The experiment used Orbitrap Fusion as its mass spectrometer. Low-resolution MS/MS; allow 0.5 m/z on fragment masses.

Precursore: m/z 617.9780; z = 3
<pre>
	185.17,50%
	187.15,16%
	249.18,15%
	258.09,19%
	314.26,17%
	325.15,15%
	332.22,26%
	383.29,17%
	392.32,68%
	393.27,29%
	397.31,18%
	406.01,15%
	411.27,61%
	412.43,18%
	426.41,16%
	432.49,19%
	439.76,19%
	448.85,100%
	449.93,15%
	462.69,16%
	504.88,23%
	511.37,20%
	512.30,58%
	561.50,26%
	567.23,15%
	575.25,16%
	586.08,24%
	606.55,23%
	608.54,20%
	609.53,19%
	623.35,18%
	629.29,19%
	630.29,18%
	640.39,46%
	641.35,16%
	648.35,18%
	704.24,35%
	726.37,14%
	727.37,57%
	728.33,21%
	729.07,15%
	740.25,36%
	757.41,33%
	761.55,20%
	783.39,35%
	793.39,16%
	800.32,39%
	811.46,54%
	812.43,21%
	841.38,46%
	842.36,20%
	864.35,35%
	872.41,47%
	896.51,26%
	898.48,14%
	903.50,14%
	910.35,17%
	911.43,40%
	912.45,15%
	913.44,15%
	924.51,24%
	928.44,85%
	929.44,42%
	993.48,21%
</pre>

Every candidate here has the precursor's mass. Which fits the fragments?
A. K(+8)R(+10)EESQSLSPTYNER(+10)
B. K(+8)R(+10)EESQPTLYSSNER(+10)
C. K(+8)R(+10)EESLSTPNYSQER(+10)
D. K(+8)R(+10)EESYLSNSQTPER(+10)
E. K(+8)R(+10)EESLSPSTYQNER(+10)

D; K(+8)R(+10)EESYLSNSQTPER(+10).

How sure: very strong
What each peak is: 185.17 y1, 314.26 y2, 411.27 y3, 412.43 y3 isotope, 462.69 b7^2, 512.30 y4, 623.35 y5-NH3, 640.39 y5, 641.35 y5 isotope, 648.35 b5, 727.37 y6, 728.33 y6 isotope, 793.39 b6-H2O, 811.46 b6, 812.43 b6 isotope, 841.38 y7, 842.36 y7 isotope, 924.51 b7, 928.44 y8, 929.44 y8 isotope